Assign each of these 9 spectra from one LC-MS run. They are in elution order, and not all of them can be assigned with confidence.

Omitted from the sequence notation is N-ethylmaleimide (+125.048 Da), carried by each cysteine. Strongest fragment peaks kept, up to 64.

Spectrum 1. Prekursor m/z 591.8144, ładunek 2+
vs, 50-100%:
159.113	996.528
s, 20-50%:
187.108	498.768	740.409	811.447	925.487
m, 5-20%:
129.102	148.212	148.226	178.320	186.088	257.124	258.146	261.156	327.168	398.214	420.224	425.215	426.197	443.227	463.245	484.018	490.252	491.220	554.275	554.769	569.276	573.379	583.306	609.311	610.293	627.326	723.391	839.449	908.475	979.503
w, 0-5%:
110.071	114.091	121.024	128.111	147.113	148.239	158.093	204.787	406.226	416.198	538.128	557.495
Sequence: SVANALQTHNK
ID confidence: high
Lower-ranked matches: none in contention
Peak assignments: 110.071 -> immonium H, 129.102 -> y_1-H2O, 147.113 -> y_1, 158.093 -> internal-AN-CO, 159.113 -> a_2, 186.088 -> internal-AN, 187.108 -> b_2, 257.124 -> internal-ANA, 258.146 -> b_3, 261.156 -> y_2, 398.214 -> y_3, 406.226 -> y_7^2+, 425.215 -> b_5-H2O, 426.197 -> b_5-NH3, 443.227 -> b_5, 463.245 -> y_8^2+, 490.252 -> y_9-NH3^2+, 498.768 -> y_9^2+, 583.306 -> precursor-NH3^2+, 609.311 -> y_5-H2O, 610.293 -> y_5-NH3, 627.326 -> y_5, 723.391 -> y_6-NH3, 740.409 -> y_6, 811.447 -> y_7, 925.487 -> y_8, 979.503 -> y_9-NH3, 996.528 -> y_9

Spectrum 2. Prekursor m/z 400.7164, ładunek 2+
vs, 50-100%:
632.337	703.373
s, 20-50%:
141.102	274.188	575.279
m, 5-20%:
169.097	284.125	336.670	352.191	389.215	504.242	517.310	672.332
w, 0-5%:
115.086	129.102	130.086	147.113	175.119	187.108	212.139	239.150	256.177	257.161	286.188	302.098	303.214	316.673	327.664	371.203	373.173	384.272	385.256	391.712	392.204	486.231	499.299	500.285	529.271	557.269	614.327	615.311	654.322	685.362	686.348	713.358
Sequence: PADDVRK
ID confidence: high
Lower-ranked matches: none in contention
Peak assignments: 129.102 -> y_1-H2O, 130.086 -> y_1-NH3, 141.102 -> a_2, 147.113 -> y_1, 169.097 -> b_2, 256.177 -> internal-VR, 284.125 -> b_3, 286.188 -> y_2-NH3, 302.098 -> internal-ADD, 303.214 -> y_2, 316.673 -> y_5^2+, 327.664 -> b_6^2+, 352.191 -> y_6^2+, 371.203 -> internal-DVR, 384.272 -> y_3-H2O, 385.256 -> y_3-NH3, 391.712 -> precursor-H2O^2+, 392.204 -> precursor-NH3^2+, 486.231 -> internal-DDVR, 499.299 -> y_4-H2O, 500.285 -> y_4-NH3, 517.310 -> y_4, 614.327 -> y_5-H2O, 615.311 -> y_5-NH3, 632.337 -> y_5, 654.322 -> b_6, 685.362 -> y_6-H2O, 686.348 -> y_6-NH3, 703.373 -> y_6

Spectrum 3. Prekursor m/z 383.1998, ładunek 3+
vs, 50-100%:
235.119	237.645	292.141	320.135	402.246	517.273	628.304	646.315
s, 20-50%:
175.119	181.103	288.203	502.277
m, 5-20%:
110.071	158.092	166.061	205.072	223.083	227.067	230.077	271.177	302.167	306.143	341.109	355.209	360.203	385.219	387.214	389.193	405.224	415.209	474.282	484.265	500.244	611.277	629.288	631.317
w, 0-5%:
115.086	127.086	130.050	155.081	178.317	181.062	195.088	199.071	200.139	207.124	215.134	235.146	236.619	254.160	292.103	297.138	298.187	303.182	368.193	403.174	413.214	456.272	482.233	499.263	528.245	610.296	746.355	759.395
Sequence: PHGPLEDNLR
ID confidence: high
Lower-ranked matches: none in contention
Peak assignments: 110.071 -> immonium H, 127.086 -> internal-GP-CO, 155.081 -> internal-GP, 158.092 -> y_1-NH3, 175.119 -> y_1, 195.088 -> internal-HG, 207.124 -> a_2, 230.077 -> internal-DN, 235.119 -> b_2, 271.177 -> y_2-NH3, 288.203 -> y_2, 292.141 -> b_3, 385.219 -> y_3-NH3, 389.193 -> b_4, 402.246 -> y_3, 405.224 -> internal-HGPL, 474.282 -> a_5, 484.265 -> b_5-H2O, 499.263 -> y_4-H2O, 500.244 -> y_4-NH3, 502.277 -> b_5, 517.273 -> y_4, 628.304 -> y_5-H2O, 629.288 -> y_5-NH3, 631.317 -> b_6, 646.315 -> y_5, 759.395 -> y_6

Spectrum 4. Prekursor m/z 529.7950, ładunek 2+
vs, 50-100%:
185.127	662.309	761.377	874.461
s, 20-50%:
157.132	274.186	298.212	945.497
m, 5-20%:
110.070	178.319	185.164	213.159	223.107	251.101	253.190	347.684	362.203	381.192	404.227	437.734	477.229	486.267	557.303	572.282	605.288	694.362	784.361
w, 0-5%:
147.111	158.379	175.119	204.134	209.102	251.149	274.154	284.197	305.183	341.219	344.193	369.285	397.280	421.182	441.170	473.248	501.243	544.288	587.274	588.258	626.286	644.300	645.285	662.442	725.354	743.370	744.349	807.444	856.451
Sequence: IAIVGQN(+0.98)GTGK
ID confidence: high
Lower-ranked matches: none in contention
Peak assignments: 147.111 -> y_1, 157.132 -> a_2, 185.127 -> b_2, 185.164 -> internal-IV-CO, 204.134 -> y_2, 213.159 -> internal-IV, 284.197 -> internal-AIV, 298.212 -> b_3, 305.183 -> y_3, 341.219 -> internal-AIVG, 344.193 -> y_4-H2O, 362.203 -> y_4, 369.285 -> a_4, 381.192 -> y_8^2+, 397.280 -> b_4, 437.734 -> y_9^2+, 473.248 -> y_10^2+, 477.229 -> y_5, 587.274 -> y_6-H2O, 588.258 -> y_6-NH3, 605.288 -> y_6, 644.300 -> y_7-H2O, 645.285 -> y_7-NH3, 662.309 -> y_7, 743.370 -> y_8-H2O, 744.349 -> y_8-NH3, 761.377 -> y_8, 856.451 -> y_9-H2O, 874.461 -> y_9, 945.497 -> y_10

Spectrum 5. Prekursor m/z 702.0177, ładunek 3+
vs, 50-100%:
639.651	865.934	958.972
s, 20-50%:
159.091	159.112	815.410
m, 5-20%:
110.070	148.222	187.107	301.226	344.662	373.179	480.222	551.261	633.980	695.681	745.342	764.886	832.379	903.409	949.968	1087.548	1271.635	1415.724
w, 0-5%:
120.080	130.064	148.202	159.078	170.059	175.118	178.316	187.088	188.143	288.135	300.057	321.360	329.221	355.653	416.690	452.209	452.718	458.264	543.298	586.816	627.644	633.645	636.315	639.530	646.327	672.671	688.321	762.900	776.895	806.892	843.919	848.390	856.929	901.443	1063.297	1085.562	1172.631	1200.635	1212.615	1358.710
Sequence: SVWTTTRPASIASGHASMSR selected as M+1
ID confidence: high
Lower-ranked matches: none in contention
Peak assignments: 110.070 -> immonium H, 159.078 -> internal-AS, 159.091 -> immonium W, 159.112 -> a_2, 175.118 -> y_1, 187.107 -> b_2, 288.135 -> internal-WT, 344.662 -> y_6^2+, 373.179 -> y_7^2+, 416.690 -> y_8^2+, 452.209 -> y_9^2+, 480.222 -> y_4, 551.261 -> y_5, 636.315 -> y_13^2+, 639.651 -> y_18^3+, 672.671 -> y_19^3+, 688.321 -> y_6, 695.681 -> precursor-H2O^3+, 745.342 -> y_7, 764.886 -> y_15^2+, 776.895 -> b_15^2+, 806.892 -> y_16-NH3^2+, 815.410 -> y_16^2+, 832.379 -> y_8, 856.929 -> y_17-H2O^2+, 865.934 -> y_17^2+, 903.409 -> y_9, 949.968 -> y_18-H2O^2+, 958.972 -> y_18^2+, 1087.548 -> b_10, 1200.635 -> b_11, 1271.635 -> y_13, 1358.710 -> b_13, 1415.724 -> b_14

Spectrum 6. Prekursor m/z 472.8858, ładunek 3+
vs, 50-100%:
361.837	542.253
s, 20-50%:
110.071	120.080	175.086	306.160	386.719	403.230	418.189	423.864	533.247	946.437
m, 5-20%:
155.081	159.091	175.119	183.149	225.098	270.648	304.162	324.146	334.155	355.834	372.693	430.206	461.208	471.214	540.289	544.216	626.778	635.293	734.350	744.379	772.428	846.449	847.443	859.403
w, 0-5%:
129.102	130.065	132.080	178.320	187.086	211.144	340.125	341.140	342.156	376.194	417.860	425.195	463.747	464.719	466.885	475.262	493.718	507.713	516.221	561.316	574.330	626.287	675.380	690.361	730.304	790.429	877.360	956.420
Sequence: FWHSN(+0.98)GFHVER
ID confidence: high
Lower-ranked matches: none in contention
Peak assignments: 110.071 -> immonium H, 120.080 -> immonium F, 159.091 -> immonium W, 175.119 -> y_1, 225.098 -> internal-HS, 270.648 -> y_4^2+, 304.162 -> y_2, 306.160 -> a_2, 324.146 -> internal-WH, 334.155 -> b_2, 340.125 -> internal-HSN(+0.98), 342.156 -> internal-GFH, 361.837 -> y_9^3+, 372.693 -> y_6^2+, 403.230 -> y_3, 423.864 -> y_10^3+, 430.206 -> y_7^2+, 464.719 -> y_8-H2O^2+, 466.885 -> precursor-H2O^3+, 471.214 -> b_3, 507.713 -> b_8^2+, 533.247 -> y_9-H2O^2+, 540.289 -> y_4, 542.253 -> y_9^2+, 626.287 -> y_10-H2O^2+, 626.778 -> y_10-NH3^2+, 635.293 -> y_10^2+, 744.379 -> y_6, 859.403 -> y_7, 877.360 -> b_7, 946.437 -> y_8

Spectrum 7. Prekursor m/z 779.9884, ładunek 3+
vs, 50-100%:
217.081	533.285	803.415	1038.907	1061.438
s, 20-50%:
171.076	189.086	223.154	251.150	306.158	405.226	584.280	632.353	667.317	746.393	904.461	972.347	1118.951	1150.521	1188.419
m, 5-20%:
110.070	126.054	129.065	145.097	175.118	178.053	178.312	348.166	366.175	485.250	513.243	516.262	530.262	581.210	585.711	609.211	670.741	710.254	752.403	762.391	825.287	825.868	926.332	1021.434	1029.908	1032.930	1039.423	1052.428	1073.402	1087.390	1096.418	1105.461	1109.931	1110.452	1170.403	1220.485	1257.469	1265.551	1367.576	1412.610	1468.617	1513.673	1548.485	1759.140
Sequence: TDGGCEH(+15.99)TFDCTGNVQVMR selected as M+2
ID confidence: medium
Lower-ranked matches: none in contention
Peak assignments: 110.070 -> immonium H, 175.118 -> y_1, 189.086 -> a_2, 217.081 -> b_2, 306.158 -> y_2, 405.226 -> y_3, 516.262 -> y_4-NH3, 533.285 -> y_4, 632.353 -> y_5, 746.393 -> y_6, 803.415 -> y_7, 904.461 -> y_8

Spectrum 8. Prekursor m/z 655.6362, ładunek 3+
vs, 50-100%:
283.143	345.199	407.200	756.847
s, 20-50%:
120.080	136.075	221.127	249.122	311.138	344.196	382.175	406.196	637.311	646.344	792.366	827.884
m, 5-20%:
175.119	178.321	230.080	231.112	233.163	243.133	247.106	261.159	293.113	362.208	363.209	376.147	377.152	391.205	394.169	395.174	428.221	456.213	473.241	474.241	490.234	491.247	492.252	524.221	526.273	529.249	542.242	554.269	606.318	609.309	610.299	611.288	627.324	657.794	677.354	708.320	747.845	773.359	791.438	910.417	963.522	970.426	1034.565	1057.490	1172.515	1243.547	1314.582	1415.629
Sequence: FYAAPTAADFHQECIR
ID confidence: high
Lower-ranked matches: none in contention
Peak assignments: 120.080 -> immonium F, 136.075 -> immonium Y, 175.119 -> y_1, 283.143 -> a_2, 311.138 -> b_2, 382.175 -> b_3, 529.249 -> y_7^2+, 657.794 -> y_10^2+, 708.320 -> y_11^2+, 747.845 -> y_12-H2O^2+, 756.847 -> y_12^2+, 773.359 -> y_5, 792.366 -> y_13^2+, 827.884 -> y_14^2+, 910.417 -> y_6, 1057.490 -> y_7, 1172.515 -> y_8, 1243.547 -> y_9, 1314.582 -> y_10, 1415.629 -> y_11

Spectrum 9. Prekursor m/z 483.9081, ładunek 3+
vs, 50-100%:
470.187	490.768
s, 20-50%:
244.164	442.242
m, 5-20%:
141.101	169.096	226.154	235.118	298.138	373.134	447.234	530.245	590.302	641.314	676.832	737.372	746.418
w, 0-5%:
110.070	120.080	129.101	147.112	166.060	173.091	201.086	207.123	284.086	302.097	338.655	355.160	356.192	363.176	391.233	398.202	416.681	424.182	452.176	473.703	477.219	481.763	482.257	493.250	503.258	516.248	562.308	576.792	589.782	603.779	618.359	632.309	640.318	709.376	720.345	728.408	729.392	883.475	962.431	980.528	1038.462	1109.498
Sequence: PAEGDPHQNLFPK
ID confidence: high
Lower-ranked matches: none in contention
Peak assignments: 110.070 -> immonium H, 120.080 -> immonium F, 129.101 -> y_1-H2O, 141.101 -> a_2, 147.112 -> y_1, 169.096 -> b_2, 173.091 -> internal-AE-CO, 201.086 -> internal-AE, 207.123 -> internal-PH-CO, 226.154 -> y_2-H2O, 235.118 -> internal-PH, 244.164 -> y_2, 284.086 -> internal-EGD-H2O, 298.138 -> b_3, 302.097 -> internal-EGD, 355.160 -> b_4, 356.192 -> internal-QNL, 363.176 -> internal-PHQ, 373.134 -> internal-AEGD, 391.233 -> y_3, 416.681 -> b_8^2+, 442.242 -> y_7^2+, 452.176 -> b_5-H2O, 470.187 -> b_5, 473.703 -> b_9^2+, 477.219 -> internal-PHQN, 482.257 -> y_8-NH3^2+, 490.768 -> y_8^2+, 493.250 -> internal-HQNL, 503.258 -> internal-QNLF, 530.245 -> b_10^2+, 576.792 -> y_10^2+, 590.302 -> internal-PHQNL, 603.779 -> b_11^2+, 618.359 -> y_5, 632.309 -> y_11-H2O^2+, 641.314 -> y_11^2+, 676.832 -> y_12^2+, 729.392 -> y_6-NH3, 737.372 -> internal-PHQNLF, 746.418 -> y_6, 883.475 -> y_7, 980.528 -> y_8

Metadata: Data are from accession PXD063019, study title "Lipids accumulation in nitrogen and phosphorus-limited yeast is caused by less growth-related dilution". Species in the dataset: Yarrowia lipolytica and Rhodotorula toruloides. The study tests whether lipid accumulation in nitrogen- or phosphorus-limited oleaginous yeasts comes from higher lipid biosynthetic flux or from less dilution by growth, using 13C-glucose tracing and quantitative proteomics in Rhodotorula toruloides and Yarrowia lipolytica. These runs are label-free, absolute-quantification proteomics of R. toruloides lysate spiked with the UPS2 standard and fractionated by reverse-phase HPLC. Conditions of this sample: strain: IFO0880; material: cells; method: label-free data-dependent acquisition, Orbitrap Fusion Lumos. The proteins had been digested by trypsin. Dissociation method: HCD.